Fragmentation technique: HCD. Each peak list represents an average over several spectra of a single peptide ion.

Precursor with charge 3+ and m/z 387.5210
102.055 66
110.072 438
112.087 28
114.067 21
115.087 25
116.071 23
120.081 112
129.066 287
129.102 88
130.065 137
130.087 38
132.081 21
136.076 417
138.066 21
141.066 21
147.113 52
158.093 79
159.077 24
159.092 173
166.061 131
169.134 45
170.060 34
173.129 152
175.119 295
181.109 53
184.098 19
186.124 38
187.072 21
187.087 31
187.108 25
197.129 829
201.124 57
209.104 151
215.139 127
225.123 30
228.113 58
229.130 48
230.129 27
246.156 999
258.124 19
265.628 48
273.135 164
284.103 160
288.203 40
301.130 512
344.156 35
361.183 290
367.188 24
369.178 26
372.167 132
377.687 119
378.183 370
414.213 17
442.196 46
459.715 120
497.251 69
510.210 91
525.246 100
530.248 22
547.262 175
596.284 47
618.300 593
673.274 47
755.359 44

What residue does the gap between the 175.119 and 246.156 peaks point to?
The gap amounts to 71.037; the matching residue is alanine (A) at residue mass 71.037.

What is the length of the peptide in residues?
The peptide has 9 residues.

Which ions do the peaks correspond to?
- y1+ +R, 175.119
- y2+ +A, 246.156
- y3+ +D, 361.183
- y4+ +W, 547.262
- y5+ +A, 618.300
- y6+ +H, 755.359
- y6++, 378.183
- y7++ +Y, 459.715
- y1-NH3+, 158.093
- y2-NH3+, 229.130
- y3-NH3+, 344.156
- y6-H2O++, 369.178
- b2-H2O+, 225.123
- b4-H2O+, 525.246
- b5-H2O+, 596.284
- a1+, 102.055
- a2+, 215.139
- internal DA-CO, 159.077
- internal HA-CO, 181.109
- internal DA, 187.072
- internal HA, 209.104
- internal AW-CO, 230.129
- internal AW, 258.124
- internal YH-CO, 273.135
- internal YH, 301.130
- internal YHA, 372.167
- internal IYH, 414.213
- internal HAWD, 510.210
- H immonium, 110.072
- R-NH3 immonium, 112.087
- Y immonium, 136.076
- W immonium, 159.092

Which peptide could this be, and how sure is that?
EIYHAWDAR, probability 99%

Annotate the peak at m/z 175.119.
Peak m/z 175.119 -> y1+: the last residue (R), charge 1+.

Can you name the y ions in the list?
y1, y2, y3, y4, y5, y6 and y7.

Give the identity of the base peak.
m/z: 246.156 | Ion: y2+ | Description: the last 2 residues (AR), charge 1+